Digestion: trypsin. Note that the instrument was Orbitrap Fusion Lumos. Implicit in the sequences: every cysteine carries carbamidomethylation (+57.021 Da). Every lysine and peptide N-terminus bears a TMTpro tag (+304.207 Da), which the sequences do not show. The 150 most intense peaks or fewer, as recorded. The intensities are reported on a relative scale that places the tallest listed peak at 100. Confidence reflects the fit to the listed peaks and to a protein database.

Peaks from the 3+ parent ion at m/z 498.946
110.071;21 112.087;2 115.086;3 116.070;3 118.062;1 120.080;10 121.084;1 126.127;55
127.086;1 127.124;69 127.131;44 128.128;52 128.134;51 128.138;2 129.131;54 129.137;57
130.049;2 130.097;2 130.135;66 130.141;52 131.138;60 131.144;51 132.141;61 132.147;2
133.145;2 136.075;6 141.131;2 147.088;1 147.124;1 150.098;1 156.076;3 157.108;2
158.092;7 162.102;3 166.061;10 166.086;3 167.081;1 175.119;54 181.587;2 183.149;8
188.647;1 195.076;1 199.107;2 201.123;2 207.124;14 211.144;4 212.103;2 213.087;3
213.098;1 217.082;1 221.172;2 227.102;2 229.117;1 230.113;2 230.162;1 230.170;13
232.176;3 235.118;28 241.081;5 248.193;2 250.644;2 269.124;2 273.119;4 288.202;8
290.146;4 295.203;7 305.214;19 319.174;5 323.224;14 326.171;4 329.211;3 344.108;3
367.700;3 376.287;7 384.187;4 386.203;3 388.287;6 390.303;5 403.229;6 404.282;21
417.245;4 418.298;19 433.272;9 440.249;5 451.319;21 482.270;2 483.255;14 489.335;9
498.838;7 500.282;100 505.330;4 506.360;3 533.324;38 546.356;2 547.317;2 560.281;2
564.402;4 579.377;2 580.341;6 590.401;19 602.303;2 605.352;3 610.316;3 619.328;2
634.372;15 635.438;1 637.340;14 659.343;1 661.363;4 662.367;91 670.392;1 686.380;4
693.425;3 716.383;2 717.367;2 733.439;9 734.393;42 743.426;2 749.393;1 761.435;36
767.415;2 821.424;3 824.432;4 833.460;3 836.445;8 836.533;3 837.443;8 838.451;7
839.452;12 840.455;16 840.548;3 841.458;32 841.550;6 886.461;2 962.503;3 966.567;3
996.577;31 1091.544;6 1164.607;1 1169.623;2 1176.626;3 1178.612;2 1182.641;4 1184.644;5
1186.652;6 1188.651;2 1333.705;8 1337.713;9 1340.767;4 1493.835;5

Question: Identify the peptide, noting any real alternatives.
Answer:
1. VEEVPHPLDR (prob. 99%)

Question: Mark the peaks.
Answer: 175.119 is y1, 290.146 is y2, 403.229 is y3, 250.644 is y4^2+, 637.340 is y5, 319.174 is y5^2+, 734.393 is y6, 367.700 is y6^2+, 833.460 is y7, 962.503 is y8, 1091.544 is y9, 404.282 is b1, 533.324 is b2, 662.367 is b3, 761.435 is b4, 157.108 is y1-18, 158.092 is y1-17, 273.119 is y2-17, 386.203 is y3-17, 482.270 is y4-18, 483.255 is y4-17, 619.328 is y5-18, 716.383 is y6-18, 717.367 is y6-17, 743.426 is b4-18, 376.287 is a1, 505.330 is a2, 634.372 is a3, 733.439 is a4, 183.149 is int PL-28, 201.123 is int EV-28, 207.124 is int PH-28, 211.144 is int PL, 229.117 is int EV, 235.118 is int PH, 326.171 is int EVP, 560.281 is int PHPLD, 110.071 is imm H, 112.087 is imm R-17, 305.214 is cleaved tag, 126.127 is tag reporter, 127.124 is tag reporter, 127.131 is tag reporter, 128.128 is tag reporter, 128.134 is tag reporter, 128.138 is tag reporter, 129.131 is tag reporter, 129.137 is tag reporter, 130.135 is tag reporter, 130.141 is tag reporter, 131.138 is tag reporter, 131.144 is tag reporter, 132.141 is tag reporter, 132.147 is tag reporter, 133.145 is tag reporter

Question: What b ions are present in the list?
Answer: b1, b2, b3 and b4.

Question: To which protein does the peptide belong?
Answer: Protein mono-ADP-ribosyltransferase PARP3 (Parp3, Q3ULW8), residues 308 to 317.